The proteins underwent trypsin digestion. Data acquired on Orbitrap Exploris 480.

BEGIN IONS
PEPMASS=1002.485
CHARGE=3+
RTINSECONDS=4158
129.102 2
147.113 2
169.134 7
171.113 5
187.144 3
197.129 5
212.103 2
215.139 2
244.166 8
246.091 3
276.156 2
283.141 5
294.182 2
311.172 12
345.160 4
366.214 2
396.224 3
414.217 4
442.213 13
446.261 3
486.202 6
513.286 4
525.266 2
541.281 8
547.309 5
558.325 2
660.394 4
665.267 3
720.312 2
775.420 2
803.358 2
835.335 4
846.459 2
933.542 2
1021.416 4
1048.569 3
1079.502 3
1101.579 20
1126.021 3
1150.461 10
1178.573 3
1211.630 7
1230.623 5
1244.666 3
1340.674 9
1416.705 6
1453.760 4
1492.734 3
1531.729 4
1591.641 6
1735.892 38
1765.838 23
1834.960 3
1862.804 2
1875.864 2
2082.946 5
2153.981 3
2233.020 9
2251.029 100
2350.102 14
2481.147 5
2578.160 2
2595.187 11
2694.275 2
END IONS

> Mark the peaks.
y1 (147.113), y2 (276.156), y4 (446.261), y5 (547.309), y6 (660.394), y7 (775.420), y8 (846.459), y11 (1101.579), y12 (1230.623), y13 (1416.705), y14 (1531.729), y16 (1765.838), y19 (2082.946), y20 (2153.981), y21 (2251.029), y21(2+) (1126.021), y22 (2350.102), y23 (2481.147), y24 (2595.187), y25 (2694.275), b2 (215.139), y1-18 (129.102), y21-18 (2233.020), y24-17 (2578.160), b2-18 (197.129), b3-18 (294.182), a2 (187.144), int. NM (246.091), int. PVN (311.172), int. VNM (345.160), int. PVNM (442.213), int. PAGME (486.202), int. PVNMV (541.281), int. PHDWE (665.267)

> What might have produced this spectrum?
ITPVNMVPAGMEPHDWEPSAADITGLEK
Probability correct: 0.99
Also possible: nothing close
Another precursor seems to contribute: VAVPGGAIEYDYLVASGVPK (2+), giving b2 (171.113), y2 (244.166), y6 (558.325), y9 (933.542), y10 (1048.569), y11 (1211.630), y12 (1340.674), y13 (1453.760), y17 (1735.892), y18 (1834.960)